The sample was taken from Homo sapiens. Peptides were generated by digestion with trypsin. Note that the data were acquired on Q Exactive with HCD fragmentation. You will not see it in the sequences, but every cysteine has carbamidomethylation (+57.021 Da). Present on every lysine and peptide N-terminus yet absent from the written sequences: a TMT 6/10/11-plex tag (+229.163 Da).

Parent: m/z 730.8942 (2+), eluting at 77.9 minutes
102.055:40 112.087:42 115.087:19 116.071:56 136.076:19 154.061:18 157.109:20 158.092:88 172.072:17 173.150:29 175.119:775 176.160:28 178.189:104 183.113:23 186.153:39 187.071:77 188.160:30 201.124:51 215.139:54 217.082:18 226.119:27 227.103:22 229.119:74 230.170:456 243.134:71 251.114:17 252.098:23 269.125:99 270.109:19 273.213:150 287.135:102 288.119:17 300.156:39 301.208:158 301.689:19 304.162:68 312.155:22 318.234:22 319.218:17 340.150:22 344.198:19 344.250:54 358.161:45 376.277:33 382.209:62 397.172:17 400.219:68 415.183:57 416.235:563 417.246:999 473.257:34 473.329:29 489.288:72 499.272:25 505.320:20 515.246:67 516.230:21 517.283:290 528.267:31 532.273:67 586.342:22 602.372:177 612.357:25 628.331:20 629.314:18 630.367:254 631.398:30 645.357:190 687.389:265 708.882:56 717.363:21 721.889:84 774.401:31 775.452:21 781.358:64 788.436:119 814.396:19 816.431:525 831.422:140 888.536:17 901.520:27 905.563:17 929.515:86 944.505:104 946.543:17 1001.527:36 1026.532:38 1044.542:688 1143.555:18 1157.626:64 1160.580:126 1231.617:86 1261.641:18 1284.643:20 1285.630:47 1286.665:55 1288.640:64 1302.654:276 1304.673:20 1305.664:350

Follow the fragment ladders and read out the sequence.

The neutral mass is 1459.774 Da for the 2+ precursor at m/z 730.8942.

y series read C-terminus first; origin at water plus a proton (19.018):
y1 175.119: +156.101 = R
y2 304.162: +129.043 = E
y3 417.246: +113.084 = L/I
y4 532.273: +115.027 = D
y5 645.357: +113.084 = L/I
y6 774.401: +129.044 = E
y7 831.422: +57.021 = G
y8 944.505: +113.083 = L/I
y10 1160.580: +216.075 = a gap that fits D + T, or E + S (order open)
Intact peptide (MH+) less the final y ion: 300.20 = A with the terminal +229.16

Starting from a proton (1.007), the b series reads from the N-terminus:
b1 301.208: +300.201 = A with the terminal +229.16
b2 416.235: +115.027 = D
b3 517.283: +101.048 = T
b4 630.367: +113.084 = L/I
b5 687.389: +57.022 = G
b6 816.431: +129.042 = E
b7 929.515: +113.084 = L/I
b8 1044.542: +115.027 = D
b9 1157.626: +113.084 = L/I
b10 1286.665: +129.039 = E
Last b ion to MH+ minus water: 156.11 = R

The matched sequence, ADTLGELDLER, has a theoretical mass of 1459.772 Da. The ladders do not distinguish L from I.

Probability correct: 99%
Fragment assignments:
  102.055 Imm-E
  112.087 Imm-R-NH3
  157.109 y1-H2O
  158.092 y1-NH3
  175.119 y1
  187.071 int GE
  201.124 int LD-CO
  215.139 int TL
  217.082 int DT
  229.119 int LD
  230.170 whole tag
  243.134 int EL
  273.213 a1
  287.135 y2-NH3
  300.156 int LGE
  301.208 b1
  304.162 y2
  340.150 int ELD-H2O
  358.161 int ELD
  400.219 y3-NH3
  415.183 int GELD
  416.235 b2
  417.246 y3
  489.288 a3
  499.272 b3-H2O
  515.246 y4-NH3
  517.283 b3
  532.273 y4
  602.372 a4
  612.357 b4-H2O
  628.331 y5-NH3
  630.367 b4
  645.357 y5
  687.389 b5
  721.889 prec-H2O++
  774.401 y6
  788.436 a6
  814.396 y7-NH3
  816.431 b6
  831.422 y7
  901.520 a7
  929.515 b7
  944.505 y8
  1026.532 b8-H2O
  1044.542 b8
  1143.555 y10-NH3
  1157.626 b9
  1160.580 y10
  1286.665 b10